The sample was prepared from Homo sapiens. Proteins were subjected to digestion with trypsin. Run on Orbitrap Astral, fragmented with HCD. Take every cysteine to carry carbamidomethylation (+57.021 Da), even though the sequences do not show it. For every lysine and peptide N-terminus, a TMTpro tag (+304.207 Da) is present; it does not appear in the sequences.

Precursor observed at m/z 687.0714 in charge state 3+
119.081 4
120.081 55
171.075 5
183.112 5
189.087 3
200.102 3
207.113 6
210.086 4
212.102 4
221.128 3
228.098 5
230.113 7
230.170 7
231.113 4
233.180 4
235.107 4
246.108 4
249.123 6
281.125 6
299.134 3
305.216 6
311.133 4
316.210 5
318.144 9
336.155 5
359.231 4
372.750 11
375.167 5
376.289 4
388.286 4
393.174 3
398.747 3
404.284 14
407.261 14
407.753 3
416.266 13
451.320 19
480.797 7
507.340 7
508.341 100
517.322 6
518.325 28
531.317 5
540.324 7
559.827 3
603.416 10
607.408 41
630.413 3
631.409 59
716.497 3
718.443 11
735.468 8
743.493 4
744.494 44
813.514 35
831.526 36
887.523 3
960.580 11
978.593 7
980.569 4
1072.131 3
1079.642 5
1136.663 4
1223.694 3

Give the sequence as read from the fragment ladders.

The neutral mass calculated from the precursor m/z 687.0714 and charge 3+ is 2058.192 Da.

Beginning at water plus a proton (19.018), read the y ions from the C-terminus:
y1 451.320: +432.302 = K(+304.21)
y2 508.341: +57.021 = G
y3 607.408: +99.067 = V
y4 735.468: +128.060 = Q
y ion 980.569: +245.101 = a gap that could be M + N
From the final y ion to the whole peptide (MH+): 1078.63 = an unresolved gap

Take a proton (1.007) as the start and read the b series from the N-terminus:
b1 404.284: +403.277 = V with the terminal +304.21
b2 518.325: +114.041 = N
b3 631.409: +113.084 = L/I
b4 744.494: +113.085 = L/I
b5 831.526: +87.032 = S
b6 978.593: +147.067 = F
b7 1079.642: +101.049 = T
b8 1136.663: +57.021 = G
b9 1223.694: +87.031 = S

Across the two ladders, b 1223.694 to the complement of y 735.468: 101.04 = T

The peptide that matches is VNLLSFTGSTQVGK, with a calculated mass of 2058.197 Da. These steps cannot tell L from I.

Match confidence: 99%
Identified fragments: 451.320 -> y1, 508.341 -> y2, 607.408 -> y3, 735.468 -> y4, 980.569 -> y7, 404.284 -> b1, 518.325 -> b2, 631.409 -> b3, 744.494 -> b4, 831.526 -> b5, 978.593 -> b6, 1079.642 -> b7, 1136.663 -> b8, 1223.694 -> b9, 718.443 -> y4-NH3, 813.514 -> b5-H2O, 960.580 -> b6-H2O, 376.289 -> a1, 603.416 -> a3, 716.497 -> a4, 171.075 -> internal ST-H2O, 189.087 -> internal ST, 207.113 -> internal SF-CO, 212.102 -> internal TQ-H2O, 221.128 -> internal FT-CO, 228.098 -> internal TGS-H2O, 230.113 -> internal TQ, 231.113 -> internal FT-H2O, 235.107 -> internal SF, 246.108 -> internal TGS, 249.123 -> internal FT, 318.144 -> internal SFT-H2O, 336.155 -> internal SFT, 393.174 -> internal SFTG, 120.081 -> immonium F, 305.216 -> tag ion